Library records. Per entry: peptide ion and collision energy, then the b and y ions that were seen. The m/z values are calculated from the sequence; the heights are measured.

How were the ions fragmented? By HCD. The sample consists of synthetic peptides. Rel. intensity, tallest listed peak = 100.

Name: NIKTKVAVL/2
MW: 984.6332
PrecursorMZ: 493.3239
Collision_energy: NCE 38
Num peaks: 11
132.102 90 y1
228.134 53 b2
231.170 65 y2
342.724 12 b6^2
379.760 26 y7^2
529.371 32 y5
585.372 21 b5
630.419 30 y6
684.440 23 b6
755.477 41 b7
758.513 100 y7

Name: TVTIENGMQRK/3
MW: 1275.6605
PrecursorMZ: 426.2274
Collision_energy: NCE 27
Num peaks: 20
147.113 14 y1
201.123 96 b2
216.140 8 y3^2
281.660 3 y4^2
302.171 8 b3
303.214 7 y2
310.171 32 y5^2
367.192 6 y6^2
431.272 13 y3
431.714 25 y7^2
488.256 19 y8^2
538.779 100 y9^2
562.313 10 y4
565.785 4 b10^2
588.314 7 y10^2
619.334 63 y5
733.377 18 y6
846.403 14 b8
862.420 39 y7
975.504 2 y8

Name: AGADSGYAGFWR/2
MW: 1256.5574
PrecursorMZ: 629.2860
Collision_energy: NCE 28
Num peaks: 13
129.066 29 b2
175.119 30 y1
200.103 33 b3
315.130 35 b4
361.198 18 y2
402.162 13 b5
508.267 16 y3
565.288 49 y4
636.325 100 y5
799.389 44 y6
856.410 86 y7
943.442 53 y8
1058.469 48 y9

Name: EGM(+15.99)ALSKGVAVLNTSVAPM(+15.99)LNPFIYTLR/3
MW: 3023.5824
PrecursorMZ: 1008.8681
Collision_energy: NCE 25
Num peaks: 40
175.119 6 y1
288.203 2 y2
334.107 6 b3
389.251 11 y3
405.144 5 b4
480.745 3 b10^2
518.228 8 b5
530.279 8 b11^2
552.314 25 y4
586.821 5 b12^2
605.260 3 b6
642.344 3 y10^2
643.842 11 b13^2
665.398 5 y5
690.871 98 y11^2
694.366 22 b14^2
726.389 30 y12^2
733.355 4 b7
737.882 4 b15^2
787.416 3 b16^2
790.376 2 b8
812.466 2 y6
822.935 5 b17^2
889.445 12 b9
909.519 44 y7
960.482 12 b10
1001.521 1 b20^2
1023.562 21 y8
1059.550 22 b11
1136.646 15 y9
1172.634 14 b12
1283.682 4 y10
1286.677 6 b13
1380.734 100 y11
1451.771 28 y12
1474.757 2 b15
1550.840 5 y13
1573.825 7 b16
1637.872 3 y14
1644.863 13 b17